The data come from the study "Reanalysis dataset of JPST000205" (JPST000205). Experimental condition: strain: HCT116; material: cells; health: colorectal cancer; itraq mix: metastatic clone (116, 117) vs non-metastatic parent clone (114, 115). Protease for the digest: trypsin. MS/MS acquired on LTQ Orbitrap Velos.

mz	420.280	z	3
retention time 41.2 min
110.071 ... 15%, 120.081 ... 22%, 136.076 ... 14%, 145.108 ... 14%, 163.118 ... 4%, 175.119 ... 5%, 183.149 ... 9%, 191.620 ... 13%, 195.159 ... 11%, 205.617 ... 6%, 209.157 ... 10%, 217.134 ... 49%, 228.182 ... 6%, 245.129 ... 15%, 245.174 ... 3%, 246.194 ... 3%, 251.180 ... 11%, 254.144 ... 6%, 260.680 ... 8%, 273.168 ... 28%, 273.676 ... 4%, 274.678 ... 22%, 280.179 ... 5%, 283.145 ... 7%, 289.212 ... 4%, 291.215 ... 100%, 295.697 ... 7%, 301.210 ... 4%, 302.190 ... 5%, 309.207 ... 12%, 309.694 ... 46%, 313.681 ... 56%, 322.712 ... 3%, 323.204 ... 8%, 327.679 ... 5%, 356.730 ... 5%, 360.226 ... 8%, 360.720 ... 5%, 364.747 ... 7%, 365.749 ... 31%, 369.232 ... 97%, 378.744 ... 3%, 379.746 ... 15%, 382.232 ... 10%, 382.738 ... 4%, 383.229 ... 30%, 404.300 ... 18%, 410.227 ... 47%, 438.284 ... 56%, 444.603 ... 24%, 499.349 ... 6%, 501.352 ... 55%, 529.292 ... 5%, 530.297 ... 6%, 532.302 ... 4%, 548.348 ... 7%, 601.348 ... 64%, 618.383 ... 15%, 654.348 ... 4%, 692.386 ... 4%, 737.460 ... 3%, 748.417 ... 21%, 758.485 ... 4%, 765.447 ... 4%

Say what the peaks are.
291.215: y1, 404.300: y2, 501.352: y3, 251.180: y3^2, 209.157: b1^2, 548.348: b2, 274.678: b2^2, 323.204: b3^2, 758.485: b4, 379.746: b4^2, 145.108: intact tag

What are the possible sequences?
{"(itraq4)-K(itraq4)MPLPLK(itraq4)": "99%"}

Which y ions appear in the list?
y1, y2 and y3.

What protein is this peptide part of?
Phenylalanine--tRNA ligase beta subunit (FARSB, Q9NSD9), residues 467 to 473.

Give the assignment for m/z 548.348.
Peak at m/z 548.348, assigned b2: the first 2 residues (KM), charge 1+.